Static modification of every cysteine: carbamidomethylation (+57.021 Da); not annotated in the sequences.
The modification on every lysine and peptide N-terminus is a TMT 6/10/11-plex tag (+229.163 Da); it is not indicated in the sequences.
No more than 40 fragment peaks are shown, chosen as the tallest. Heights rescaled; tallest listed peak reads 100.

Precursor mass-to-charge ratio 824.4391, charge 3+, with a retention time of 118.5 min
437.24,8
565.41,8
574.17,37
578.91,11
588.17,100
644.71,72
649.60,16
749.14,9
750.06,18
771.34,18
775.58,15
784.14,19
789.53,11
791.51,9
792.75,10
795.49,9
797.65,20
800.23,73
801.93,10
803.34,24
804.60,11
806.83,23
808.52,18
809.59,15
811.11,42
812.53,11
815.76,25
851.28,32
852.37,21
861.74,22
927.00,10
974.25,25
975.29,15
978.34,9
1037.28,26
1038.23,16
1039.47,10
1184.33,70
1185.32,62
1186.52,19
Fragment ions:
588.17  b8²⁺
644.71  b9²⁺
1184.33  y8
1185.32  y8+i
811.11  y11²⁺
851.28  b6
1037.28  b7
974.25  y6
861.74  b13²⁺
852.37  b6+i
797.65  b12²⁺
1038.23  b7+i
649.60  y9²⁺
975.29  y6+i
749.14  y4
Candidate: QSPPPDWHLPLPQEKDE
Conf.: 90%
Theoretical neutral mass: 2470.2898 Da
Intensity explained: 56%
Bond coverage: 7 of 16
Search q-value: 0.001
Protein's organism: Homo sapiens
Neutral mass: 2470.295 Da
Stretches of unproven order: Q1-D6, P10-L11, E14-E17

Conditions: The sample derives from Homo sapiens. Recorded for this sample: run type: fraction series; material: hiPSC-derived pancreatic endocrine cells and adult pancreatic islets (mixed in TMT pool); extract: basic pH reversed-phase peptide fraction. Proteins were cut into peptides with trypsin. The peptide ions were fragmented by CID; the mass spectrometer was Orbitrap Fusion. Fragments were measured at unit resolution, so match them within 0.5 m/z.